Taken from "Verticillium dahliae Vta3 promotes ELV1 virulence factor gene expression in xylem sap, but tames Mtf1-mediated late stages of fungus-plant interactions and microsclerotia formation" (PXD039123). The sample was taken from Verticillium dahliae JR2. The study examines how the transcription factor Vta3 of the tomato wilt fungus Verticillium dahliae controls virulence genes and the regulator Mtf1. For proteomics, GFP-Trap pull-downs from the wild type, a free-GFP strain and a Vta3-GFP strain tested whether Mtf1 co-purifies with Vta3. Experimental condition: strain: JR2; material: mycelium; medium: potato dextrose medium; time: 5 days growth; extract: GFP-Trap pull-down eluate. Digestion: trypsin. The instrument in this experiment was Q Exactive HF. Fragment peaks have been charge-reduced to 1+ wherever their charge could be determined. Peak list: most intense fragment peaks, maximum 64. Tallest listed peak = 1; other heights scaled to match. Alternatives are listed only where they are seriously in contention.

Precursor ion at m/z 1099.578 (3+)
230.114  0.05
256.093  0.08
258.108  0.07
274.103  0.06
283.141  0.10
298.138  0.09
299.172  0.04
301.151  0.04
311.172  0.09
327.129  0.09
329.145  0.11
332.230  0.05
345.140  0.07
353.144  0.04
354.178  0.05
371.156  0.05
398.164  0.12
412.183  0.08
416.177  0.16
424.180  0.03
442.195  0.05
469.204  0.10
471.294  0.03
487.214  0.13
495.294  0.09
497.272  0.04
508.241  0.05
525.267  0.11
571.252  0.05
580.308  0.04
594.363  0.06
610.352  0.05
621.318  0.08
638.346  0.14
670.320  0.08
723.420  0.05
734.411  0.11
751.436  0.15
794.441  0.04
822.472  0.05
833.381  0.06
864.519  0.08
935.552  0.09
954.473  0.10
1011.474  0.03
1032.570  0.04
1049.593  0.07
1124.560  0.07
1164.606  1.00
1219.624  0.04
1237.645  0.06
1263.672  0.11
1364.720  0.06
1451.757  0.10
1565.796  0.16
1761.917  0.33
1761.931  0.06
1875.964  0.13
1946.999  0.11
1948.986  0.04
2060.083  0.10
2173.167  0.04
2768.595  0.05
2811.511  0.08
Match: AAADSAPEANLLIIANPVNSTVPIC(cam)AEVYK(cam)K (70%)
Precursor neutral mass: 3295.712 Da
Matched peaks: 256.093: int ADS-H2O, 258.108: int AAD, 274.103: int ADS, 283.141: int ANP, 298.138: int APE, 299.172: int ANL, 301.151: a4, 311.172: int NPV, 329.145: b4, 332.230: y2, 345.140: int AADS, 371.156: int DSAP, 398.164: b5-H2O, 412.183: int PEAN, 416.177: b5, 469.204: b6-H2O, 487.214: b6, 495.294: y3, 525.267: int PEANL, 571.252: int PIC(cam)AE, 594.363: y4, 670.320: int PIC(cam)AEV, 794.441: y6, 954.473: y7, 1011.474: b11, 1124.560: b12, 1164.606: y9, 1219.624: b13-H2O, 1237.645: b13, 1263.672: y10, 1364.720: y11, 1451.757: y12, 1565.796: y13, 1761.917: y15, 1875.964: y16, 1946.999: y17, 2060.083: y18, 2173.167: y19